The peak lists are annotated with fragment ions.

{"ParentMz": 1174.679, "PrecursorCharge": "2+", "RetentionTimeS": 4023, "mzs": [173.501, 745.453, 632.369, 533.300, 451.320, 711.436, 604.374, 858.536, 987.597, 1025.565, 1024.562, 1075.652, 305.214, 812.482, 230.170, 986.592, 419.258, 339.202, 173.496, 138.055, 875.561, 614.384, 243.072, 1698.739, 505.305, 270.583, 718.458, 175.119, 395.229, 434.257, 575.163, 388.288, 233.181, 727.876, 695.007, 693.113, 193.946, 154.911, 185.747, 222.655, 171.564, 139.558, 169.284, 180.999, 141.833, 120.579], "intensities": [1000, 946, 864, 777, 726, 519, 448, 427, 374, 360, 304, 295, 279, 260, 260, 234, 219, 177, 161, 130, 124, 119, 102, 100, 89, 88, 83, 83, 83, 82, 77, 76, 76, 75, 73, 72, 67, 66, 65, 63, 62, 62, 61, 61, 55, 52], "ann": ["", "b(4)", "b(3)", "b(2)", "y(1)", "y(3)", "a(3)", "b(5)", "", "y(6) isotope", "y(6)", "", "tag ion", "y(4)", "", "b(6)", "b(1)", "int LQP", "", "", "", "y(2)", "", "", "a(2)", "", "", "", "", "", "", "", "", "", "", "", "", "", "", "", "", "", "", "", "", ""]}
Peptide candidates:
#1 (+304.21)-NNVILQPLQPDTPYK(+304.21), 99%
PTMs: a TMTpro tag on the N-terminus and a TMTpro tag on K15
Calculated monoisotopic mass: 2347.3397 Da
Cleavages seen: 11 of 14
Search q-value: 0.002
Protein: Collagen type XII alpha 1 chain (Col12a1, A0A0G2KAJ7)
Organism: Rattus norvegicus
Residues the ladder does not order: P7-Q9, P10-D11

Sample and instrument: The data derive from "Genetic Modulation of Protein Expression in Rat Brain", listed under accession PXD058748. Sampled organism(s): Rattus norvegicus. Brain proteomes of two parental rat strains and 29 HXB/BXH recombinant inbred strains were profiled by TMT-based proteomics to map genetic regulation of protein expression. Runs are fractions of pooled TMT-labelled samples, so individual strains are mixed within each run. Conditions of this sample: material: whole brain. The proteins had been digested by trypsin. Spectra were recorded on Orbitrap Fusion using HCD fragmentation.